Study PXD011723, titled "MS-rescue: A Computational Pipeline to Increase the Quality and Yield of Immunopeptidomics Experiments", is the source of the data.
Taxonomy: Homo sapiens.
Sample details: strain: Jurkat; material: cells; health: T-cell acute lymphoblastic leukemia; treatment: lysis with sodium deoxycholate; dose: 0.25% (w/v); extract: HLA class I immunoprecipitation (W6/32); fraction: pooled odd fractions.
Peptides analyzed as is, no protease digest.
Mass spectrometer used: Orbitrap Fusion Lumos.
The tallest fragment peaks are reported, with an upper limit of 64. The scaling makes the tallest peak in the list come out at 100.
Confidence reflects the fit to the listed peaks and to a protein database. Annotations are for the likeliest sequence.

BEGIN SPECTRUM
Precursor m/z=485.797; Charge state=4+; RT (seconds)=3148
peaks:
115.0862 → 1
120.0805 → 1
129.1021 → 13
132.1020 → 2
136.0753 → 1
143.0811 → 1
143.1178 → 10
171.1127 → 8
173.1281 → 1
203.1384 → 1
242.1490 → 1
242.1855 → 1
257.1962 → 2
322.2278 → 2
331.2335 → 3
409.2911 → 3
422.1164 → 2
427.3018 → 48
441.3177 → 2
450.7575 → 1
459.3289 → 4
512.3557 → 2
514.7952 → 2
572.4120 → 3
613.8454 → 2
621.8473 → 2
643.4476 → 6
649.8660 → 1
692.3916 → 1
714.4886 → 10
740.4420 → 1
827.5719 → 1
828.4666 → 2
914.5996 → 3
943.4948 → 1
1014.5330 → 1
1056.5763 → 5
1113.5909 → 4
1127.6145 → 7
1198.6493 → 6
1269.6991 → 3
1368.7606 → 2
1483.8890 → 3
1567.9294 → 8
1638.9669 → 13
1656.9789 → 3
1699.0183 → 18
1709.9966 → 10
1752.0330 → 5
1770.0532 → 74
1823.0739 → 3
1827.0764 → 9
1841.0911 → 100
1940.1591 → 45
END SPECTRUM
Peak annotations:
mz,ion
132.1020,y1
203.1384,y2
331.2335,y3
459.3289,y4
572.4120,y5
643.4476,y6
322.2278,y6++
714.4886,y7
827.5719,y8
914.5996,y9
1483.8890,y14
1699.0183,y16
1770.0532,y17
1841.0911,y18
171.1127,b2
242.1490,b3
1113.5909,b11
613.8454,b12++
1368.7606,b14
441.3177,y4-H2O
1752.0330,y17-H2O
1823.0739,y18-H2O
143.1178,a2
1940.1591,prec
115.0862,int. AA-CO
143.0811,int. AA
242.1855,int. LK
257.1962,int. KK
Best candidate: VAASKERNGLSLAALKKAL (prob. 99%)
Chemical formula: C85H154N26O25 | Calculated monoisotopic mass: 1939.1578 Da | Matched intensity: 68% | Backbone bonds with an ion: 13 of 18 | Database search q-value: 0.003 | Source protein: Histone H1.5 (H1-5, P16401) | Organism: Homo sapiens | Measured neutral mass: 1939.159 Da | Residues the ladder does not order: S4-K5, E6-L10